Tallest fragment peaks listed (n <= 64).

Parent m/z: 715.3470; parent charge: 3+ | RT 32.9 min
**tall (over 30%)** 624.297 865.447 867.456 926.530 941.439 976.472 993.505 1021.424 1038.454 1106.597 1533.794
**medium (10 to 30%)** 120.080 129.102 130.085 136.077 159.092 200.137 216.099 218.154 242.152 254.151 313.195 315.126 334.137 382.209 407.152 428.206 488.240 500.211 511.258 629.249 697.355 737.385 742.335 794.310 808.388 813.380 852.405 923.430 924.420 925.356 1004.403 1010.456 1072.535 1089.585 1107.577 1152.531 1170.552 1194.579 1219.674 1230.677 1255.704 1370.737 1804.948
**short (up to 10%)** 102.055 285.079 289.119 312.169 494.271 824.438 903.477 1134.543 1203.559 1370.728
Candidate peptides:
#1 GEFYNEANILQGAINEAYK	90%
Calculated monoisotopic mass: 2143.0222 Da; Explained intensity: 50%; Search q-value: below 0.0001
Fragment ions: 102.055 [imm E]; 120.080 [imm F]; 129.102 [y1-H2O]; 130.085 [y1-NH3]; 136.077 [imm Y]; 334.137 [b3]; 488.240 [y9-H2O^2]; 624.297 [y5]; 737.385 [y6]; 794.310 [b7-NH3]; 865.447 [y8]; 925.356 [b8]; 976.472 [y9-NH3]; 993.505 [y9]; 1010.456 [a9]; 1021.424 [b9-NH3]; 1038.454 [b9]; 1106.597 [y10]; 1219.674 [y11]; 1533.794 [y14]
Likely interfering peptide: QLAPTWDELASIYDSNKPDANVVIAK, 4+, precursor 715.37. Ions: 242.152 [b2]; 926.530 [y9]; 941.439 [b8]; 1255.704 [y12]; 1370.728 [y13]; 1804.948 [y17]

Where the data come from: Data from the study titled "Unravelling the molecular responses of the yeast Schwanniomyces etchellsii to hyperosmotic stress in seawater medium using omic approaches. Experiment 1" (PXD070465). Experimental condition: organism: Schwanniomyces etchellsii; strain: CECT 11406; material: yeast cells. Cleaved with trypsin. Acquired on TripleTOF 6600+.